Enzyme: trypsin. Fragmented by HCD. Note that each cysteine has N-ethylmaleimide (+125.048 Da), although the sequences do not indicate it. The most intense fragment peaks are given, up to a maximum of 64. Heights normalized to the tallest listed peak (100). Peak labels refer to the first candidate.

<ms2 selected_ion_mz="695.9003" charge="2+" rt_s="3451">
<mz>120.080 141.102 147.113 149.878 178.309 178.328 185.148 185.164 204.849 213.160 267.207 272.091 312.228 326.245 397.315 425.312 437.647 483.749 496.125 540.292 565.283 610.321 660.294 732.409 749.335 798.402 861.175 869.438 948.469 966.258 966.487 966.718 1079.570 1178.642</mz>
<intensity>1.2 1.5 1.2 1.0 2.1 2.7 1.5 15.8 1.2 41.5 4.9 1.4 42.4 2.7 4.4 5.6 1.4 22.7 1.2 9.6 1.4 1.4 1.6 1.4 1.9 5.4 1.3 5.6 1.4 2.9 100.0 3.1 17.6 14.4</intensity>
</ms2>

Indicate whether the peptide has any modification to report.
No modification to report.

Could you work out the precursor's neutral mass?
(m/z − 1.00728) × 2 = 1389.786 Da.

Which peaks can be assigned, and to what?
y1 147.113, y6 610.321, y8 798.402, y9 869.438, y10 966.487, y10^2+ 483.749, y11 1079.570, y11^2+ 540.292, y12 1178.642, b2 213.160, b3 312.228, b4 425.312, a2 185.164, a4 397.315, internal LVL 326.245

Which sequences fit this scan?
VLVLPASTYSAAAK
Match probability: 0.99

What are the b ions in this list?
b2, b3 and b4.

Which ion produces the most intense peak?
m/z 966.487 is labelled y10, which refers to the last 10 residues (PASTYSAAAK), charge 1+.